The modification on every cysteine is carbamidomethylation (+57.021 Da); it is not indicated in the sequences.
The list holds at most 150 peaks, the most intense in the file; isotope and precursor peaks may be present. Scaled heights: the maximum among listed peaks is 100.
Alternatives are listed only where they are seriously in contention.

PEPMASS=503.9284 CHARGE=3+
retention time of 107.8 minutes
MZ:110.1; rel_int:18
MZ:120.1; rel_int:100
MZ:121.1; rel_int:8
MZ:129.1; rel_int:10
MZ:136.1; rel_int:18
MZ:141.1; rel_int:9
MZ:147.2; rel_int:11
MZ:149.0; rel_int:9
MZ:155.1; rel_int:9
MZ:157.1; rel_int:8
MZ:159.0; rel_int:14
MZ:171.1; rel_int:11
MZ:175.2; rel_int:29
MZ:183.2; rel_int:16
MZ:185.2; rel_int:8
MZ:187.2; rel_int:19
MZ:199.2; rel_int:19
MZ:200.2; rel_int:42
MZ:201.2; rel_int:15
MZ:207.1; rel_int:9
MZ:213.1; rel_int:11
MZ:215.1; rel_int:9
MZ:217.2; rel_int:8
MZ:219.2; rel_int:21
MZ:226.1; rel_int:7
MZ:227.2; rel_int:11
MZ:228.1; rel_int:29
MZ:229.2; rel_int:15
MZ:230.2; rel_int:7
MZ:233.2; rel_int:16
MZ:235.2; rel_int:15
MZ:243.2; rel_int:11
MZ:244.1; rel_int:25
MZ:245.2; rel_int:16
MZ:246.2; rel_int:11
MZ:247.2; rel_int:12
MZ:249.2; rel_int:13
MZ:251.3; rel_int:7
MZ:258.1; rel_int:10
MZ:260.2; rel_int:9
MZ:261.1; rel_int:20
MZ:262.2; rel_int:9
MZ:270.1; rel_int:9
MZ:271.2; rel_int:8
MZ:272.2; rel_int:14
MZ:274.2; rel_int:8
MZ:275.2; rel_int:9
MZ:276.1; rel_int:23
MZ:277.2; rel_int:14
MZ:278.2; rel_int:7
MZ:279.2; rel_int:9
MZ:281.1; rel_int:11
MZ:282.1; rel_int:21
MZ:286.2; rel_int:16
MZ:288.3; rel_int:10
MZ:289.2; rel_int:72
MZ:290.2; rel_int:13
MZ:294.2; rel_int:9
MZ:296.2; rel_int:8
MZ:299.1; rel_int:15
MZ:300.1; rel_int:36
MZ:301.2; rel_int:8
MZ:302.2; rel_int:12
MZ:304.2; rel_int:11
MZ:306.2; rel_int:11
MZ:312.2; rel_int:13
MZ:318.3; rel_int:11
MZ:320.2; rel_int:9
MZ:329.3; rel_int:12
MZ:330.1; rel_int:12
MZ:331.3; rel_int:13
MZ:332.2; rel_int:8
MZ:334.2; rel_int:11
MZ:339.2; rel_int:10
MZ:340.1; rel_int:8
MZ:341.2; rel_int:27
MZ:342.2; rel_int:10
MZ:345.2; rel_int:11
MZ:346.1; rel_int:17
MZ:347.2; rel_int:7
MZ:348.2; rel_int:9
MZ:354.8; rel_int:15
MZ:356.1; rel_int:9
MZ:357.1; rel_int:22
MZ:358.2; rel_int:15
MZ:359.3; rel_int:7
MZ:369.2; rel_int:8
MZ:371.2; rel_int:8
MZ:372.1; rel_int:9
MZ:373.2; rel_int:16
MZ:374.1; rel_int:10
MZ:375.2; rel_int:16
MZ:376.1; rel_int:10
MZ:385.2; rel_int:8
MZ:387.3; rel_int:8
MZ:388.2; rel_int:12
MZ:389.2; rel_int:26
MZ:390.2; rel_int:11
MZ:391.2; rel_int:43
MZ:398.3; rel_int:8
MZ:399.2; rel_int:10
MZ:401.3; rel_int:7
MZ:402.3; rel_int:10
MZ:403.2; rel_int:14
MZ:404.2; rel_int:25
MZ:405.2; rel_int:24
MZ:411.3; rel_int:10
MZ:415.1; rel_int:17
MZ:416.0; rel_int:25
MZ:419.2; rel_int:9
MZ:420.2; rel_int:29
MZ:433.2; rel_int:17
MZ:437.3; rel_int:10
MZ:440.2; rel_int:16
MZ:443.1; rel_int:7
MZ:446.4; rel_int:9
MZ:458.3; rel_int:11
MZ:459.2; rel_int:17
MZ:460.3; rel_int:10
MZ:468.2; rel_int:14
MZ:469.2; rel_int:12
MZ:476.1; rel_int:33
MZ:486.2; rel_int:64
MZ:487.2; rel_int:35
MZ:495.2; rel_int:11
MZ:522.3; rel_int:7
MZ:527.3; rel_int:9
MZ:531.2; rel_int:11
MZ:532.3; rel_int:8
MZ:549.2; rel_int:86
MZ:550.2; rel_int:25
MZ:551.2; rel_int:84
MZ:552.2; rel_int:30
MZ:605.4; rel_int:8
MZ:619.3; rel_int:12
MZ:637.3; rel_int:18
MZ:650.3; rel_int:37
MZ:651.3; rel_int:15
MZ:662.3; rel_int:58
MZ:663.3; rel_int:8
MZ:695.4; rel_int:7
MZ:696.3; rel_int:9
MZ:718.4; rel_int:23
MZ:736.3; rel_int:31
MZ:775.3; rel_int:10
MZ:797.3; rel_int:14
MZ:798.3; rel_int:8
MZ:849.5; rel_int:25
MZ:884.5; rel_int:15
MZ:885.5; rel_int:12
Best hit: NLIGEVSFVFDNR
Est. probability: 99%
Calculated mass: 1508.7623 Da | Mass error: +0.7 ppm | Explained intensity: 23% | Protein: Uncharacterized protein (SPN3US_0031, G5DEC4) | Residues the ladder does not order: N1-L2
Annotation: 120.1 imm F; 157.1 y1-H2O; 175.2 y1; 200.2 a2; 228.1 b2; 289.2 y2; 341.2 b3; 398.3 b4; 399.2 y6^2; 404.2 y3; 527.3 b5; 551.2 y4; 552.2 y4 M+1; 650.3 y5; 651.3 y5 M+1; 695.4 b7-H2O; 797.3 y6; 798.3 y6 M+1; 884.5 y7

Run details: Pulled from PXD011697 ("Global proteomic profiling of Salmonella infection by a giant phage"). The sample comes from Salmonella phage SPN3US. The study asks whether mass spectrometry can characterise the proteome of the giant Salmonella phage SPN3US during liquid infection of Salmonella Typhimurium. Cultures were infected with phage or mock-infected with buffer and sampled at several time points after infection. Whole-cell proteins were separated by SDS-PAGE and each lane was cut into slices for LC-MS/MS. Cells pelleted, boiled in SDS buffer, separated on 12% SDS-PAGE, each lane cut into six slices, reduced (TCEP), alkylated (iodoacetamide), trypsin digested in gel; HPLC-ESI-MS/MS on Orbitrap Fusion Lumos. Enzyme used for proteolysis: trypsin. MS/MS acquired on Orbitrap Fusion Lumos. The fragment scans are low resolution (about ±0.5 m/z).